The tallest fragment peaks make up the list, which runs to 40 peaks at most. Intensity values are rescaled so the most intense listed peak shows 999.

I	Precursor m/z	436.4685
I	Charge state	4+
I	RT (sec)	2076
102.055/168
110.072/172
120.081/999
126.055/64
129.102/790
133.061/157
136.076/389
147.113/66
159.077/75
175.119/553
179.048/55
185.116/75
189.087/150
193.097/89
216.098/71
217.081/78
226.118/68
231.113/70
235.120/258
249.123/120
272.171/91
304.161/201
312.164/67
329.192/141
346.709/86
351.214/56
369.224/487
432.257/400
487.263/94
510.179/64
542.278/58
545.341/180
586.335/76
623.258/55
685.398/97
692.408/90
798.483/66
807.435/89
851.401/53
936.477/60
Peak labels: 175.119 (y1 +R); 304.161 (y2 +E); 432.257 (y3 +K); 545.341 (y4 +L); 692.408 (y5 +F); 346.709 (y5²⁺); 807.435 (y6 +D); 936.477 (y7 +E); 542.278 (y8²⁺ +F); 226.118 (b2-NH3); 102.055 (immonium E); 120.081 (immonium F)
Candidate peptides:
1. KNC[Carbamidomethyl]KEFEDFLKER	99%
Modifications: carbamidomethylation on C3; Chemical formula: C76H119N21O24S; Precursor error: -0.5 ppm; Intensity explained: 42%; Source protein: Proline-serine-threonine phosphatase-interacting protein 2 (PSTPIP2, Q9H939); Protein's organism: Homo sapiens; Observed mass: 1741.845 Da; Residues the ladder does not order: K1-E5

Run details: Taxon: Homo sapiens. Experimental condition: material: peripheral blood mononuclear cells; treatment: inflammatory stimulation; extract: nuclear proteins; method: Q Exactive LC-MS/MS. Peptides were produced with trypsin as the protease. Frag. method: HCD.